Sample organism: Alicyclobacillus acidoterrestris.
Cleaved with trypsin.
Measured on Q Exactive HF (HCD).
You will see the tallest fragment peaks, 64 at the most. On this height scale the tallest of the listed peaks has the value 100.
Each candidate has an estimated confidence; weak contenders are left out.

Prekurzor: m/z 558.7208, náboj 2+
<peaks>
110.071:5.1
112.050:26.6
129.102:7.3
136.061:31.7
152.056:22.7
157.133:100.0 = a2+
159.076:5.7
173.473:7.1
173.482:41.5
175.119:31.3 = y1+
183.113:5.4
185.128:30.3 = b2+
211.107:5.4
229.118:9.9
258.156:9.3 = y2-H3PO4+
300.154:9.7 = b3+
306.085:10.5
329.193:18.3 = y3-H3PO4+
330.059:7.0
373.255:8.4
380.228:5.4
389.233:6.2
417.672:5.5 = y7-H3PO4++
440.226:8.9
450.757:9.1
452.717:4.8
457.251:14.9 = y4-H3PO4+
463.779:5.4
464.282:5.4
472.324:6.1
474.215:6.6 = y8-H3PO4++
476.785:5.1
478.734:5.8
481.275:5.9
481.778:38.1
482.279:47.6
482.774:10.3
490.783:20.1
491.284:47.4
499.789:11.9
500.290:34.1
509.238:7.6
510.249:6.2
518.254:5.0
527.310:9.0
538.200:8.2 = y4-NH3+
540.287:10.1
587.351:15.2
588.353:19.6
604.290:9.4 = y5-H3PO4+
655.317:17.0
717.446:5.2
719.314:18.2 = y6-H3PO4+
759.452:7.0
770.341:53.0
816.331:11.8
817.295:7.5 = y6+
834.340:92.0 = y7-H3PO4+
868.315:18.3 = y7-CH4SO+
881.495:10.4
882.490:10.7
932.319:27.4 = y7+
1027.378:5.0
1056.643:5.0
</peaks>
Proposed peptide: ALDDM[+15.9949]QAT[+79.9663]R
Certainty: 99%
Chemical formula: C40H70N13O20PS | Calculated mass: 1115.4318 Da | Precursor error: -4.3 ppm | Explained intensity: 38% | Protein match: Uncharacterized protein (K1I37_10870, T0BEJ3) | Protein positions: 262-270